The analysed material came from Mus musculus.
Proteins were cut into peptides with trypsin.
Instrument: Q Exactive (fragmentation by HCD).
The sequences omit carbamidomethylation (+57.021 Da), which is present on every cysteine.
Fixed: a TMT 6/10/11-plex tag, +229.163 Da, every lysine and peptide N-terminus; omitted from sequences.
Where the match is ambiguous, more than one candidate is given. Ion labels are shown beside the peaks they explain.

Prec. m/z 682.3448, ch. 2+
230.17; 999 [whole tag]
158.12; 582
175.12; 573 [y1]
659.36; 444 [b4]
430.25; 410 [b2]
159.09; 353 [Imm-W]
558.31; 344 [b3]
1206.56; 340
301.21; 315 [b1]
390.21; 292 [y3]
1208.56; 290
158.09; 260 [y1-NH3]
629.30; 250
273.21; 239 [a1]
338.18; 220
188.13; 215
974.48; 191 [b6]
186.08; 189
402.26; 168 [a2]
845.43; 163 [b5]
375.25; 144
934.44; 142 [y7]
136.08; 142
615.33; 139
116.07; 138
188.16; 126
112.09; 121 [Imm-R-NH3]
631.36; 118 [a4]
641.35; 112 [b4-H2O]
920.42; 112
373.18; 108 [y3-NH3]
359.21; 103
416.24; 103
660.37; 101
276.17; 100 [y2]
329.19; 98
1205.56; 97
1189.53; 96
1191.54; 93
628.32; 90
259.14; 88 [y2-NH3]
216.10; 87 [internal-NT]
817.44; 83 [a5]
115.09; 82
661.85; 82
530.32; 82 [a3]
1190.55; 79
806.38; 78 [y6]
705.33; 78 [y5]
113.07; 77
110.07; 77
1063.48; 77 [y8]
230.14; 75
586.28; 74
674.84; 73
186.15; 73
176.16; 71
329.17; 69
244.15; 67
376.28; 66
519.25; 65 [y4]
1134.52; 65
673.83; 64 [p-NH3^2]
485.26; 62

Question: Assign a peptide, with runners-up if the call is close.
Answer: AEQTWENTR
How sure: confident
Runners-up: none found

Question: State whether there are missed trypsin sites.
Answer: No.